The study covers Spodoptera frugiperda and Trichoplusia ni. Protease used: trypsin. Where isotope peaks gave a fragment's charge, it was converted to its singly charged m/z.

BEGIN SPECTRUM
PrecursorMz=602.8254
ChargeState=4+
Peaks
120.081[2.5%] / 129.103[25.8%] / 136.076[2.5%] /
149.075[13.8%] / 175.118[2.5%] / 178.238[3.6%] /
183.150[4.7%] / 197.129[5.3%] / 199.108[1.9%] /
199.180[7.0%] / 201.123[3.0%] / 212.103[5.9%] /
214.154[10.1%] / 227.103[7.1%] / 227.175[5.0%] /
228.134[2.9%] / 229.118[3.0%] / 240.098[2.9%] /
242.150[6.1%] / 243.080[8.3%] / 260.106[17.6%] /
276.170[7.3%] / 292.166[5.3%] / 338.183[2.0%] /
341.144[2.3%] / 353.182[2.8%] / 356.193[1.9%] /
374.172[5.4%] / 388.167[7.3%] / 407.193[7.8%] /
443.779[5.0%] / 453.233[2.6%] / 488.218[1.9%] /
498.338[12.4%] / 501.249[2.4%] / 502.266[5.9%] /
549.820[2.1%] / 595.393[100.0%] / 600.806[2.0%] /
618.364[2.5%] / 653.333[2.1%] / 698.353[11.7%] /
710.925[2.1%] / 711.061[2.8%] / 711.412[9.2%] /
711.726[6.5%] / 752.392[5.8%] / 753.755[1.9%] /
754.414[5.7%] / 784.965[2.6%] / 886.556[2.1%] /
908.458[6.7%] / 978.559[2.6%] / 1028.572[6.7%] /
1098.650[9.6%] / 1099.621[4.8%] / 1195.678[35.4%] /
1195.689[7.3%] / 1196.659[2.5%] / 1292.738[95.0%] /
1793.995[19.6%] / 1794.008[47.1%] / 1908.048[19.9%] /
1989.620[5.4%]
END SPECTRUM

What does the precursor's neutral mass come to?
The value is 2407.272 Da, the product of (m/z − 1.00728) and 4.

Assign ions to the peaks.
175.118 → y1 +R
498.338 → y4 +PII
595.393 → y5 +P
886.556 → y7 +YK
443.779 → y7++
1098.650 → y9 +PD
549.820 → y9++
1195.678 → y10 +P
1292.738 → y11 +P
710.925 → y12++ +K
1793.995 → y15 +PEF
1908.048 → y16 +N
260.106 → b2 +MQ
388.167 → b3 +Q
501.249 → b4 +I
243.080 → b2-NH3
199.108 → internal PE-CO
199.180 → internal II-CO
212.103 → internal NP
214.154 → internal QI-CO
227.103 → internal PE
227.175 → internal II
228.134 → internal IN
242.150 → internal QI
276.170 → internal FK
292.166 → internal YK
341.144 → internal NPE
356.193 → internal QIN
374.172 → internal PEF
407.193 → internal DYK
502.266 → internal PEFK
698.353 → internal PPPDYK
120.081 → imm F
136.076 → imm Y

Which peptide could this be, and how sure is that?
MQQINPEFKPPPDYKPPIIR - very high, 99%